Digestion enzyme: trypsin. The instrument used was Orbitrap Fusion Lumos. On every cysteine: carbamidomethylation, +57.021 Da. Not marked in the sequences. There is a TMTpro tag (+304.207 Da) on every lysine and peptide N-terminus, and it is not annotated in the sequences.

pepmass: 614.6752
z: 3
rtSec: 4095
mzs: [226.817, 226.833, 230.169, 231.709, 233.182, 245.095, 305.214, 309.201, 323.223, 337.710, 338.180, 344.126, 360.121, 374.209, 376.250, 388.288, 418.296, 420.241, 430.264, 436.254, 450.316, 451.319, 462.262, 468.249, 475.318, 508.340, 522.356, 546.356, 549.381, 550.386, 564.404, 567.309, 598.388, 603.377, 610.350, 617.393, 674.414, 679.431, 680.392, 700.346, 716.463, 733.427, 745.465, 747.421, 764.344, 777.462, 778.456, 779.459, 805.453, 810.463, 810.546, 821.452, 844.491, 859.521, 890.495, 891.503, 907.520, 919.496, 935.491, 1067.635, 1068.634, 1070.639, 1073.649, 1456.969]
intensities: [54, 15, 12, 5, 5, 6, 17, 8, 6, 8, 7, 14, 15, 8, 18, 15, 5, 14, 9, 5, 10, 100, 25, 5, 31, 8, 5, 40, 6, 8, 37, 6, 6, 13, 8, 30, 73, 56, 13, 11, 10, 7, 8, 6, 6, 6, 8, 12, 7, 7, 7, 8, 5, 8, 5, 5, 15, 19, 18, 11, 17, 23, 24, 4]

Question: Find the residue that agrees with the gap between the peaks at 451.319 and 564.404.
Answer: For a gap of 113.085, the match is leucine or isoleucine (L/I), with residue mass 113.084.

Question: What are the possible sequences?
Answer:
1. AVAAGM(+15.99)NPMDLK (confidence 0.98)

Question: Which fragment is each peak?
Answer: 451.319 y1 +K; 564.404 y2 +L; 679.431 y3 +D; 810.463 y4 +M; 907.520 y5 +P; 376.250 b1 +A; 475.318 b2 +V; 546.356 b3 +A; 617.393 b4 +A; 674.414 b5 +G; 821.452 b6 +M(+15.99); 935.491 b7 +N; 890.495 y5-NH3; 344.126 int(PMD); 305.214 whole tag; 891.503 y5-NH3 isotope

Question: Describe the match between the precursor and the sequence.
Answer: The theoretical value, m/z 614.6752, yields a relative error of +0.1 ppm.

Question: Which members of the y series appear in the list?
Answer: y1, y2, y3, y4 and y5.